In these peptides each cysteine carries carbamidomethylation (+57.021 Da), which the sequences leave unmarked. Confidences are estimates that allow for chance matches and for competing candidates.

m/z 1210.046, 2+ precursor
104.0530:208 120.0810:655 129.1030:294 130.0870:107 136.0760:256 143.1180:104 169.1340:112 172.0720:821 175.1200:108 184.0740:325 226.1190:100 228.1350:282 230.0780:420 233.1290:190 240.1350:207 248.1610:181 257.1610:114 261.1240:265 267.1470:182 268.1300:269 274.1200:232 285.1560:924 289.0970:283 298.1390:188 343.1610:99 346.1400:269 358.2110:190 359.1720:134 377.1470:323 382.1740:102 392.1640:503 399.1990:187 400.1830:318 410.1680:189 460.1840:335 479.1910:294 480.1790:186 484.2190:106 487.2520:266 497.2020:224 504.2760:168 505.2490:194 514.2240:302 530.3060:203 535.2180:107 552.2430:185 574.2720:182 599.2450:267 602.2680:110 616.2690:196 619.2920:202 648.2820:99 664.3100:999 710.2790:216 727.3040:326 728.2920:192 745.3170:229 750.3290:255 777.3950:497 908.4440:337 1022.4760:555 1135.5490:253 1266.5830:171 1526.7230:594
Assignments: 248.1610 [y2 +TK] | 504.2760 [y4 +QQ] | 664.3100 [y5 +C] | 777.3950 [y6 +L] | 908.4440 [y7 +M] | 1022.4760 [y8 +N] | 1135.5490 [y9 +I] | 1266.5830 [y10 +M] | 1526.7230 [y12 +PY] | 172.0720 [b2 +NG] | 285.1560 [b3 +L] | 399.1990 [b4 +N] | 514.2240 [b5 +D] | 129.1030 [y1-H2O] | 130.0870 [y1-NH3] | 358.2110 [y3-H2O] | 487.2520 [y4-NH3] | 267.1470 [b3-H2O] | 268.1300 [b3-NH3] | 382.1740 [b4-NH3] | 497.2020 [b5-NH3] | 745.3170 [b7-NH3] | 257.1610 [a3] | 228.1350 [int. LN] | 230.0780 [int. ND] | 233.1290 [int. PY-CO] | 261.1240 [int. PY] | 274.1200 [int. LC] | 289.0970 [int. CQ] | 343.1610 [int. LND] | 359.1720 [int. MIN] | 377.1470 [int. NDF] | 392.1640 [int. MPY] | 400.1830 [int. GLND] | 505.2490 [int. PYMI] | 619.2920 [int. PYMIN] | 750.3290 [int. PYMINM] | 104.0530 [imm M] | 120.0810 [imm F] | 136.0760 [imm Y]
Best candidate: NGLNDFTMPYMINMLCQQTK
ID confidence: high, 99%
Monoisotopic mass: 2418.0840 Da | Intensity explained: 74% | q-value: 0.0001 | Species: Neurospora crassa | Order taken from the database: N1-G2, F6-M8, P9-Y10, T19-K20

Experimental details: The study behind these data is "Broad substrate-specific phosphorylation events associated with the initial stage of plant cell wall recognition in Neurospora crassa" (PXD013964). Taxon: Neurospora crassa. Digestion of the proteins employed trypsin. Analysis was carried out on Q Exactive.